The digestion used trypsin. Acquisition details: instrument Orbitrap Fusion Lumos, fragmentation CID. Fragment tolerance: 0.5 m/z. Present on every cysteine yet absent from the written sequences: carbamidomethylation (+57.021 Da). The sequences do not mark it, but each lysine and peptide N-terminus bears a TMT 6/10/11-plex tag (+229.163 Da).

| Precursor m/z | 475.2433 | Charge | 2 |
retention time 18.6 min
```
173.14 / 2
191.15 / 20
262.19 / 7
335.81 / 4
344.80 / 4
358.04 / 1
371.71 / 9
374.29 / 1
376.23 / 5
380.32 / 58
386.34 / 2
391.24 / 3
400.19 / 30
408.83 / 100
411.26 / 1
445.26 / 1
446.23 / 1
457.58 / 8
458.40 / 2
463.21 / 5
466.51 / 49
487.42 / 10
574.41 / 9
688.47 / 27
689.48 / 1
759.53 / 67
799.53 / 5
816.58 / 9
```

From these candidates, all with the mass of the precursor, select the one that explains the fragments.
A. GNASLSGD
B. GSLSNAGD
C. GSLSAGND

B, peptide GSLSNAGD. Tally of matched b and y ions: 4 for A, 10 for B and 6 for C.

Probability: 99%
Fragment matches: y2 191.15, y3 262.19, y4 376.23, y5 463.21, b2 374.29, b3 487.42, b4 574.41, b5 688.47, b6 759.53, b7 816.58, y2-H2O 173.14, y5-H2O 445.26, y5-NH3 446.23, b7-NH3 799.53, prec-H2O²⁺ 466.51, b5 13C 689.48